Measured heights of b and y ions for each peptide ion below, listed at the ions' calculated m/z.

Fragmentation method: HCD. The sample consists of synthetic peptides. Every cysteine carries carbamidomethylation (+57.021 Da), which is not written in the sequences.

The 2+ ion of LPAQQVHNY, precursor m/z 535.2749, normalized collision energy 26
478.733 | 100 <y8^2>
859.406 | 23 <y7>
444.738 | 20 <b8^2>
956.458 | 13 <y8>
774.426 | 10 <b7>
296.124 | 9 <y2>
433.183 | 9 <y3>
211.144 | 8 <b2>
788.369 | 6 <y6>
660.310 | 6 <y5>
387.716 | 5 <b7^2>
532.251 | 4 <y4>
637.367 | 4 <b6>
430.206 | 3 <y7^2>
282.181 | 3 <b3>
538.298 | 3 <b5>
410.240 | 2 <b4>
182.081 | 2 <y1>
394.688 | 1 <y6^2>
888.469 | 1 <b8>

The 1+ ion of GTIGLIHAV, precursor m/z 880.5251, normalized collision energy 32
326.182 | 100 <y3>
692.409 | 37 <b7>
763.446 | 31 <b8>
442.266 | 26 <b5>
329.182 | 23 <b4>
439.266 | 18 <y4>
609.372 | 10 <y6>
555.350 | 7 <b6>
722.456 | 4 <y7>
552.350 | 4 <y5>
272.160 | 2 <b3>
189.123 | 2 <y2>
159.076 | 1 <b2>

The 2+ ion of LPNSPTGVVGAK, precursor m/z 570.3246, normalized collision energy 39
728.430 | 100 <y8>
815.462 | 74 <y9>
929.505 | 55 <y10>
147.113 | 54 <y1>
374.240 | 47 <y4>
513.783 | 44 <y11^2>
211.144 | 41 <b2>
275.171 | 39 <y3>
631.377 | 32 <y7>
530.330 | 24 <y6>
412.219 | 17 <b4>
325.187 | 12 <b3>
218.150 | 12 <y2>
364.719 | 12 <y8^2>
1026.558 | 10 <y11>
473.308 | 7 <y5>

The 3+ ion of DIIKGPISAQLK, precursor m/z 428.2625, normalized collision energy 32
546.325 | 100 <y5>
813.483 | 71 <y8>
471.293 | 44 <y9^2>
527.319 | 36 <b5>
229.118 | 31 <b2>
260.197 | 28 <y2>
459.293 | 25 <y4>
756.461 | 15 <y7>
147.113 | 14 <y1>
388.255 | 14 <y3>
659.409 | 10 <y6>
527.835 | 10 <y10^2>
624.372 | 9 <b6>
378.734 | 7 <y7^2>
342.202 | 6 <b3>
470.297 | 4 <b4>
941.578 | 4 <y9>
273.666 | 2 <y5^2>
312.689 | 2 <b6^2>
737.456 | 1 <b7>
407.245 | 1 <y8^2>
512.295 | 1 <b10^2>
230.150 | 1 <y4^2>
264.163 | 1 <b5^2>

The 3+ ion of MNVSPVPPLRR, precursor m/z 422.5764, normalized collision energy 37
319.708 | 100 <y5^2>
175.119 | 67 <y1>
638.410 | 45 <y5>
246.091 | 35 <b2>
461.285 | 22 <y8^2>
541.357 | 20 <y4>
271.182 | 19 <y4^2>
417.769 | 16 <y7^2>
567.841 | 6 <y10^2>
834.531 | 3 <y7>
921.563 | 3 <y8>
369.243 | 3 <y6^2>
510.819 | 2 <y9^2>
737.478 | 2 <y6>